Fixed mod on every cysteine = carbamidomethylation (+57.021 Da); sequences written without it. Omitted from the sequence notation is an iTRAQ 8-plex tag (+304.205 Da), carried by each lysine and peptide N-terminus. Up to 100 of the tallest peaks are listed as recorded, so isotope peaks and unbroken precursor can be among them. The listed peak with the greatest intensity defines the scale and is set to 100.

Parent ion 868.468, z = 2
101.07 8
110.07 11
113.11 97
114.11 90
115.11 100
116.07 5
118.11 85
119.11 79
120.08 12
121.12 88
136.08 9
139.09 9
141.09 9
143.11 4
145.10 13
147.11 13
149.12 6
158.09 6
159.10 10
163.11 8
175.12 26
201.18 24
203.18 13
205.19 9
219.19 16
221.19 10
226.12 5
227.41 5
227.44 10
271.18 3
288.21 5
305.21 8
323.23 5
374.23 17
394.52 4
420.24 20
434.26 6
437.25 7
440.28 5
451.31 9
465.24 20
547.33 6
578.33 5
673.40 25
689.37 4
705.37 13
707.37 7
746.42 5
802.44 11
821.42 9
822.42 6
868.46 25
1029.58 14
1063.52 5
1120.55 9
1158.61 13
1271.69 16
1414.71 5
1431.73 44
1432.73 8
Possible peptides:
* CIENLEGLQSLR (prob. 99%)
Molecular formula: C66[13C]7H126N21[15N]O24S | Monoisotopic mass: 1734.9241 Da | Share of listed intensity explained: 68% | Cleavages seen: 9 of 11
Fragment ions:
101.07  imm Q
113.11  reporter ion
114.11  reporter ion
115.11  reporter ion
118.11  reporter ion
119.11  reporter ion
121.12  reporter ion
158.09  y1-NH3
175.12  y1
271.18  y2-NH3
288.21  y2
305.21  intact tag
437.25  a1
465.24  b1
578.33  b2
673.40  y6
707.37  b3
802.44  y7
821.42  b4
822.42  b4 isotope
868.46  precursor 2+
1029.58  y9
1120.55  b7
1158.61  y10
1271.69  y11

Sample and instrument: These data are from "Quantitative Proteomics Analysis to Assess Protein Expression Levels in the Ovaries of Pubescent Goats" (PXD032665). The sample was sourced from Capra hircus. Sample conditions: strain: Anhui white goat; material: ovary; itraq mix: prepubertal and pubertal ovaries. Enzyme: trypsin. Spectra were acquired on Q Exactive HF.